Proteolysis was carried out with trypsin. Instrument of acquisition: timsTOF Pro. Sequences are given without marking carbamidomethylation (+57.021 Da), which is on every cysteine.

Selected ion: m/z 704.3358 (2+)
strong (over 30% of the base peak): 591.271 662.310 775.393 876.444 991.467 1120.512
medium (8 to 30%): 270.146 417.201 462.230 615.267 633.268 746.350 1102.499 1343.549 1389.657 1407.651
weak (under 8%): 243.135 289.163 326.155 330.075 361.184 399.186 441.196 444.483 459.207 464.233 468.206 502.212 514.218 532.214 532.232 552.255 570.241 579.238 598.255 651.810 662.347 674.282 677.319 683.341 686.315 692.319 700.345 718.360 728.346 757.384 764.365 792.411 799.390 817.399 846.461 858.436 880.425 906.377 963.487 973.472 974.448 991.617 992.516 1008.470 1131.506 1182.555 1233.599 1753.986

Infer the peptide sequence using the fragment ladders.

Precursor record: m/z 704.3358 | charge 2+ | neutral mass 1406.657 Da.

y series | from C-terminus | start H2O + H+ (19.018):
y(n) 361.184: +342.166 = perhaps R + W (order unknown)
y(n) 462.230: +101.046 = T
y(n) 591.271: +129.041 = E
y(n) 662.310: +71.039 = A
y(n) 775.393: +113.083 = L/I
y(n) 876.444: +101.051 = T
y(n) 991.467: +115.023 = D
y(n) 1120.512: +129.045 = E
y(n) 1233.599: +113.087 = L/I
Last y ion to MH+: 174.07 = a gap consistent with S + S

b series (read from the N-terminus; start 1.007, a proton):
b(n) 417.201: +416.194 = a stretch that the mass alone does not identify
b(n) 532.232: +115.031 = D
b(n) 633.268: +101.036 = T
b(n) 746.350: +113.082 = L/I
b(n) 817.399: +71.049 = A

Together the steps give (174.07 Da)LEDTLAET(342.166 Da), with each open stretch written as its mass. Each L may be isoleucine.

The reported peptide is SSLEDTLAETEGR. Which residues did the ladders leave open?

The gap of 174.07 is SS, calculated 174.064.
The gap of 342.166 is EGR, calculated 342.165.
Its calculated mass is 1406.653 Da, and the precursor gives 1406.657.

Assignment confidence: very high, 99%
Labelled peaks:
m/z 243.135: internal LE
m/z 270.146: b3-18
m/z 361.184: y3
m/z 399.186: b4-18
m/z 417.201: b4
m/z 459.207: internal LEDT
m/z 462.230: y4
m/z 514.218: b5-18
m/z 532.232: b5
m/z 552.255: y10-17^2
m/z 591.271: y5
m/z 615.267: b6-18
m/z 633.268: b6
m/z 651.810: y12-18^2
m/z 662.310: y6
m/z 718.360: a7
m/z 728.346: b7-18
m/z 746.350: b7
m/z 757.384: y7-18
m/z 775.393: y7
m/z 799.390: b8-18
m/z 817.399: b8
m/z 858.436: y8-18
m/z 876.444: y8
m/z 973.472: y9-18
m/z 974.448: y9-17
m/z 991.467: y9
m/z 1102.499: y10-18
m/z 1120.512: y10
m/z 1233.599: y11
m/z 1407.651: parent